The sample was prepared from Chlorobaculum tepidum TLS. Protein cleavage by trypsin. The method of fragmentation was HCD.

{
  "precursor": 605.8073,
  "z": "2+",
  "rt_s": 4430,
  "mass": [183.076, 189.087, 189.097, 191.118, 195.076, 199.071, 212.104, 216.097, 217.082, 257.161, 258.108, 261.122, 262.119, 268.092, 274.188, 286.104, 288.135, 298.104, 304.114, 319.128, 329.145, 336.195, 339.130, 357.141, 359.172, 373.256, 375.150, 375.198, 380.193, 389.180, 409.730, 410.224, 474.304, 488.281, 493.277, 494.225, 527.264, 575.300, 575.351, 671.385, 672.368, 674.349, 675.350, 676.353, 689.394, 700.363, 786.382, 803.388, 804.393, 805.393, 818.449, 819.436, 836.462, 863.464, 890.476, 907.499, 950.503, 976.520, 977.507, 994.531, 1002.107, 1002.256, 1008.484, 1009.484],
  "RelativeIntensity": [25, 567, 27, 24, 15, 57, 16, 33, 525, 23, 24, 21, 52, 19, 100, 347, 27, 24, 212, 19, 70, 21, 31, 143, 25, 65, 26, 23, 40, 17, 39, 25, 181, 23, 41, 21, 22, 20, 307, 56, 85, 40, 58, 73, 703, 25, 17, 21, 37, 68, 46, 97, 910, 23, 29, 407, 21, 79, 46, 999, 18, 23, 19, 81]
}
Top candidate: SESAFNTTVVR [high, 99%]
Molecular formula: C51H83N15O19 | Error: +0.9 ppm | Matched intensity: 85% | Cleavages seen: 8 of 10 | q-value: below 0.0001 | Species: Chlorobaculum tepidum | Observed mass: 1209.600 Da
Assigned peaks:
  189.087 a2
  199.071 b2-H2O
  216.097 internal-NT
  217.082 b2
  257.161 y2-NH3
  262.119 internal-FN
  274.188 y2
  286.104 b3-H2O
  304.114 b3
  336.195 y6-H2O 2+
  357.141 b4-H2O
  373.256 y3
  375.150 b4
  409.730 y7-H2O 2+
  410.224 y7-NH3 2+
  474.304 y4
  575.351 y5
  671.385 y6-H2O
  672.368 y6-NH3
  689.394 y6
  818.449 y7-H2O
  819.436 y7-NH3
  836.462 y7
  890.476 y8-NH3
  907.499 y8
  976.520 y9-H2O
  977.507 y9-NH3
  994.531 y9
Likely also present: EAGFEGEIAER, charge 2, m/z 604.28; its peaks: b3 258.108, y3 375.198, y4 488.281, y6 674.349, y7 803.388